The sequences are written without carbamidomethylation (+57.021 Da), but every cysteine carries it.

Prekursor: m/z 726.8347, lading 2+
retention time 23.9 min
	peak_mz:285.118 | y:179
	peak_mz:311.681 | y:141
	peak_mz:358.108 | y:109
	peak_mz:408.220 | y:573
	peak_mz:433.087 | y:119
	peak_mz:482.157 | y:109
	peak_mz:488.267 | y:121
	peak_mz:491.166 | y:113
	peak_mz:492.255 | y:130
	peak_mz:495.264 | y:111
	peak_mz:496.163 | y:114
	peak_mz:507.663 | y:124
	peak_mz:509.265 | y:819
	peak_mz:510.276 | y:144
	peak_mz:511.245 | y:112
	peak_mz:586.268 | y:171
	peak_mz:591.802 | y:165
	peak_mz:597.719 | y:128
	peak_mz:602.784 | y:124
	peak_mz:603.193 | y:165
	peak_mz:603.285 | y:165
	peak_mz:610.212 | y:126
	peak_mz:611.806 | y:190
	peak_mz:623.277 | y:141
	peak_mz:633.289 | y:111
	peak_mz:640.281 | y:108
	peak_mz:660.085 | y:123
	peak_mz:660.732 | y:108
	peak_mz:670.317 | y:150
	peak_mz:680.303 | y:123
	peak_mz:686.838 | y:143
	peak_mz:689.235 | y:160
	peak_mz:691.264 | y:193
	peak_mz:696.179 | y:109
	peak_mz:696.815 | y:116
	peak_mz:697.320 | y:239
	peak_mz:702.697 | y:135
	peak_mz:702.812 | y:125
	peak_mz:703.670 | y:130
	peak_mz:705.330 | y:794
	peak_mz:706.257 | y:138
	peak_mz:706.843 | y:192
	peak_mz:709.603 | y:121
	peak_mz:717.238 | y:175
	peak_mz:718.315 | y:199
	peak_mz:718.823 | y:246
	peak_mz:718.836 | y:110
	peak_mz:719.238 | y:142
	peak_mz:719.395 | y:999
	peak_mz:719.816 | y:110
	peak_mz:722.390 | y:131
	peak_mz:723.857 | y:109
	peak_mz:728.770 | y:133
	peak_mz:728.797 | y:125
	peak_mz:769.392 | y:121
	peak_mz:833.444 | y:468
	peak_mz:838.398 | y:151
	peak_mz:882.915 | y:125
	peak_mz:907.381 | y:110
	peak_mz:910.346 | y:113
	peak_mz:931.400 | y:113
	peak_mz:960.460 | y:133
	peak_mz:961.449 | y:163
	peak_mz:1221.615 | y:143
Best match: CAGCK[Carbamyl]NPITGFGK - 90%
Modifications: carbamylation on K5
Error: -7.0 ppm
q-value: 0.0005
Neutral mass: 1451.655 Da
Matched peaks:
y4	408.220
y5	509.265
y6++	311.681
y7	719.395
y8	833.444
y11	1221.615
y5-NH3	492.255
y11-NH3++	602.784
b5-NH3	603.193
b6-NH3	717.238
parent-NH3++	718.315
y11-NH3++ isotope	603.285

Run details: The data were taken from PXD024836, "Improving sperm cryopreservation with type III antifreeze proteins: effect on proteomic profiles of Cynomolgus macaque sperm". The sample: organism: Macaca fascicularis; material: sperm. Protease: trypsin. The mass spectrometer used for acquisition was timsTOF Pro.